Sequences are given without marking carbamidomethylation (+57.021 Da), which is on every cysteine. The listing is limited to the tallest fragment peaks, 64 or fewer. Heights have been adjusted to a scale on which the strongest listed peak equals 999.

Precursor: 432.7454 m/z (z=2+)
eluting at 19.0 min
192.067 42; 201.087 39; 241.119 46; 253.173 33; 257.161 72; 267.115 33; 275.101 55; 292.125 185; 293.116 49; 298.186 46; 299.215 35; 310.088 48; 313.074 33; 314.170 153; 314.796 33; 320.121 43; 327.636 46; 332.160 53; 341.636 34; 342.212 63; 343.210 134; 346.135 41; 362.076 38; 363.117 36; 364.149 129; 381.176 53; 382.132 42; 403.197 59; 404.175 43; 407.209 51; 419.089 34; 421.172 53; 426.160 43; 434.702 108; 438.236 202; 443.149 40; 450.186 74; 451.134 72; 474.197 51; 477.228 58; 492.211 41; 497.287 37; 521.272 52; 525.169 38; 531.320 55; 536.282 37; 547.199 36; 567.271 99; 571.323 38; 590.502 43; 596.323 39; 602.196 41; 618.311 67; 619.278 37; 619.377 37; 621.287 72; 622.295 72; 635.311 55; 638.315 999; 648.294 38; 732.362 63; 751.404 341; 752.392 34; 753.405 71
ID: IIAEYQK, 95%
PTMs: none | Calculated mass: 863.4753 Da | Precursor error: +1.1 ppm | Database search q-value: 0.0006 | Protein: Aldehyde dehydrogenase (CCNA_00424, A0A0H3C6U9) | Taxon: Caulobacter vibrioides | Order taken from the database: Y5-K7
Assignments: {"257.161": "y2-H2O", "314.170": "int. IAE", "364.149": "int. AEY", "421.172": "int. EYQ", "438.236": "y3", "492.211": "int. AEYQ", "567.271": "y4", "621.287": "y5-NH3", "638.315": "y5", "751.404": "y6"}

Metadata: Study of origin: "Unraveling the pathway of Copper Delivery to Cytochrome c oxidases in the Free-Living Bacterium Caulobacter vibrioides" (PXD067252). The biological source of the sample is Caulobacter vibrioides NA1000. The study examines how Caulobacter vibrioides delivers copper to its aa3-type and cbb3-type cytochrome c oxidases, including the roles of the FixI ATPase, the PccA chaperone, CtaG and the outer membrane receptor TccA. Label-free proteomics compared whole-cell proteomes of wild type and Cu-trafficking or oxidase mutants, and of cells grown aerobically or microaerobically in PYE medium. Sample details: strain: NA1000; material: whole cells. Cleavage enzyme: trypsin. Instrument of acquisition: timsTOF Pro.